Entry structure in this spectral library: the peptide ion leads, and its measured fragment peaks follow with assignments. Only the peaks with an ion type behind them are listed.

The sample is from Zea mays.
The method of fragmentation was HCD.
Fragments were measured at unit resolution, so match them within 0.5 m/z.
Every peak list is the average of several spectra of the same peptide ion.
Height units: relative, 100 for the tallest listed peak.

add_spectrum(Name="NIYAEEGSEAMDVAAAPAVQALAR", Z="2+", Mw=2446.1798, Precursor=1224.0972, Mz=[1856.9, 1729.0, 1728.1, 1671.9, 1670.9, 1584.9, 1583.9, 1455.9, 1454.9, 1384.8, 1383.8, 1253.8, 1252.8, 1138.8, 1137.8, 1064.6, 1039.7, 1038.7, 993.5, 975.5, 968.7, 967.6, 897.6, 896.6, 855.6, 826.6, 825.6, 777.4, 720.5, 657.4, 591.4, 574.4, 559.4, 558.4, 462.3, 430.3, 391.2, 246.2, 228.1, 200.1, 175.2, 136.0], I=[6, 12, 15, 5, 7, 5, 6, 13, 24, 15, 22, 17, 28, 9, 22, 6, 28, 53, 4, 7, 20, 36, 22, 43, 5, 41, 100, 5, 8, 7, 6, 7, 4, 14, 8, 9, 15, 5, 13, 15, 10, 10], ann=["y19", "y18 isotope", "y18", "y17 isotope", "y17", "y16 isotope", "y16", "y15 isotope", "y15", "y14 isotope", "y14", "y13 isotope", "y13", "y12 isotope", "y12", "b10", "y11 isotope", "y11", "b9", "b9-H2O", "y10 isotope", "y10", "y9 isotope", "y9", "y18-H2O²⁺", "y8 isotope", "y8", "b7", "b6", "y6", "b5", "b5-NH3", "y5 isotope", "y5", "b4", "y4", "b3", "y2", "b2", "a2", "y1", "immonium Y"])
P(correct): 0.99

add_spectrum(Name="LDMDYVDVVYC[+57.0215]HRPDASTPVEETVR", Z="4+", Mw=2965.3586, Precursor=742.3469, Mz=[1165.4, 1115.9, 1106.7, 1089.6, 1088.6, 1058.3, 1008.8, 959.2, 913.8, 877.7, 870.1, 831.7, 830.6, 829.5, 797.7, 777.3, 732.4, 634.5, 633.3, 504.4, 415.4, 229.2, 201.1, 175.1, 136.0], I=[38, 100, 21, 21, 25, 43, 82, 91, 35, 37, 26, 23, 19, 47, 26, 17, 19, 18, 43, 21, 21, 34, 38, 22, 41], ann=["y20²⁺", "y19²⁺", "y19-H2O²⁺", "y10 isotope", "y10", "y18²⁺", "y17²⁺", "y16²⁺", "y23³⁺", "y15²⁺", "y22³⁺", "y21³⁺", "y7 isotope", "y7", "y14²⁺", "y20³⁺", "y6", "y5 isotope", "y5", "y4", "y7²⁺", "b2", "a2", "y1", "immonium Y"])
P(correct): 0.99

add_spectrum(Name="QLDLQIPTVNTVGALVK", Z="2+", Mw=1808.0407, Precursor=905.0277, Mz=[1212.8, 1211.8, 1099.7, 1098.7, 1080.7, 896.3, 802.6, 801.6, 711.5, 694.5, 693.5, 687.6, 598.4, 586.5, 580.4, 488.4, 487.4, 471.4, 470.4, 469.4, 454.3, 453.3, 452.3, 442.3, 412.3, 358.2, 357.2, 339.2, 242.2, 229.2, 225.2, 224.3, 214.2], I=[11, 17, 56, 100, 5, 5, 4, 10, 5, 12, 10, 5, 13, 6, 19, 5, 19, 5, 18, 5, 5, 14, 9, 5, 7, 5, 31, 16, 25, 6, 10, 5, 15], ann=["y12 isotope", "y12", "y11 isotope", "y11", "y11-H2O", "precursor-H2O²⁺", "y8 isotope", "y8", "b6", "b6-NH3", "b6-H2O", "y7", "b5", "y6", "b5-H2O", "y5 isotope", "y5", "b4 isotope", "b4", "y5-H2O", "b4-NH3 isotope", "b4-NH3", "b4-H2O", "a4", "y4-H2O", "b3 isotope", "b3", "b3-H2O", "b2", "y2-NH3", "b2-NH3", "b2-H2O", "a2"])
P(correct): 0.99

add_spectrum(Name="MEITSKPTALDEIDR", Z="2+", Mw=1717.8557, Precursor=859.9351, Mz=[1458.8, 1346.6, 1345.6, 1245.5, 1244.5, 1157.5, 1030.4, 1029.5, 1011.5, 932.4, 831.4, 760.3, 647.2, 579.4, 532.2, 374.1, 261.0, 233.0, 175.1], I=[3, 4, 9, 5, 10, 9, 28, 100, 4, 4, 3, 3, 5, 4, 9, 6, 29, 11, 19], ann=["y13", "y12 isotope", "y12", "y11 isotope", "y11", "y10", "y9 isotope", "y9", "y9-H2O", "y8", "y7", "y6", "y5", "y10²⁺", "y4", "b3", "b2", "a2", "y1"])
P(correct): 0.99